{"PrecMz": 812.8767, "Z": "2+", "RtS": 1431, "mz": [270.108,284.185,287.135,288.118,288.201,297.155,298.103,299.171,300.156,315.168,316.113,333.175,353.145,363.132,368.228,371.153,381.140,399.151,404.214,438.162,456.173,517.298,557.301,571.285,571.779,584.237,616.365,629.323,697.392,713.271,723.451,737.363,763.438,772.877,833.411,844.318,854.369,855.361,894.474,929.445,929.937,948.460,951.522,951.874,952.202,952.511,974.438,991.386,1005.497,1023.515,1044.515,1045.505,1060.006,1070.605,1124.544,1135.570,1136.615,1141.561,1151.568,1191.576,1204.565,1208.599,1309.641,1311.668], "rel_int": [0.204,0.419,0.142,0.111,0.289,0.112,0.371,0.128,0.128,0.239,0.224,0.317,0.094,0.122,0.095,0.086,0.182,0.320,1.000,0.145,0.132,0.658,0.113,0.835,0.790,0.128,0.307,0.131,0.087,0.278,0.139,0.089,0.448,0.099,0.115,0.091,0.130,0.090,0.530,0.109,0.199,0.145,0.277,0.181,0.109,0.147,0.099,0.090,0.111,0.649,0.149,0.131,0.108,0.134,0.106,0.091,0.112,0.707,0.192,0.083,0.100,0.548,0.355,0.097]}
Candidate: EGETGQEMFVIAEGK
Probability correct: 0.99
Modified residues: none
Molecular formula: C69H109N17O26S
Monoisotopic mass: 1623.7450 Da
Backbone bonds with an ion: 10 of 14
Neutral mass: 1623.739 Da
Ions assigned:
| m/z | ion |
|---|---|
| 287.135 | internal TGQ |
| 288.118 | a3 |
| 298.103 | b3-H2O |
| 315.168 | y3-H2O |
| 316.113 | b3 |
| 333.175 | y3 |
| 399.151 | b4-H2O |
| 404.214 | y4 |
| 456.173 | b5-H2O |
| 517.298 | y5 |
| 584.237 | b6-H2O |
| 616.365 | y6 |
| 713.271 | b7-H2O |
| 763.438 | y7 |
| 844.318 | b8-H2O |
| 894.474 | y8 |
| 991.386 | b9-H2O |
| 1005.497 | y9-H2O |
| 1023.515 | y9 |
| 1151.568 | y10 |
| 1191.576 | y11-NH3 |
| 1208.599 | y11 |
| 1309.641 | y12 |

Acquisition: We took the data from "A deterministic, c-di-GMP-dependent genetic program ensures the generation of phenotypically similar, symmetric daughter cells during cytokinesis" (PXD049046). Sample from Myxococcus xanthus. The sample: material: cells; treatment: biotin 100 µM and cephalexin 35 µg/ml; time: 4 h; medium: 1% CTT liquid medium; extract: streptavidin enrichment of biotinylated proteins, on-bead tryptic digest. Digestion: trypsin. Which instrument and fragmentation? Orbitrap Exploris 480 and HCD.